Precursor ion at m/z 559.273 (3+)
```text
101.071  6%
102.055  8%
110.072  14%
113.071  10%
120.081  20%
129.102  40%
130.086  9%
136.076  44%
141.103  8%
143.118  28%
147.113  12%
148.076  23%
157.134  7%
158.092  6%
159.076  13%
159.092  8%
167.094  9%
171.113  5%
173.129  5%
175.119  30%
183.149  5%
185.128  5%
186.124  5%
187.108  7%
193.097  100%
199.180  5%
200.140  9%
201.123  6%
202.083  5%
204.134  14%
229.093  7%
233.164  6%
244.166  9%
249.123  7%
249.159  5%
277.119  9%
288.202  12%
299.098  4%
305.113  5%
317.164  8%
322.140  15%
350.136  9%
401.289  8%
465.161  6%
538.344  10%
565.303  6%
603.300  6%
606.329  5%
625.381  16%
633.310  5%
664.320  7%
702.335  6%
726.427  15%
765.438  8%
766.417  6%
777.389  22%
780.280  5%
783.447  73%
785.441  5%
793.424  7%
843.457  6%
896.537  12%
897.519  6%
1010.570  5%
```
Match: [Carbamidomethyl]-YEDSNNLGTSHLLR - about even or YE[Carbamidomethyl]DSNNLGTSHLLR - less likely
Fragment annotation, assuming the first:
193.097,a1
783.447,y7
136.076,imm Y
175.119,y1
143.118,internal-LG-CO
625.381,y5
322.140,a2
726.427,y6
110.072,imm H
159.076,internal-GT
288.202,y2
896.537,y8
538.344,y4
350.136,b2
401.289,y3
765.438,y7-H2O
102.055,imm E
229.093,internal-NN
766.417,y7-NH3
158.092,y1-NH3
465.161,b3
202.083,internal-SN
1010.570,y9
606.329,y11++
780.280,b6
171.113,internal-LG

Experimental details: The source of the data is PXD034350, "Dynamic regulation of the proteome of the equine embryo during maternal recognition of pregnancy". The analysed material came from Equus caballus. Experimental condition: material: embryo (conceptus). The protein sample was treated with trypsin for digestion. The spectra come from Q Exactive HF, and fragmentation was by HCD.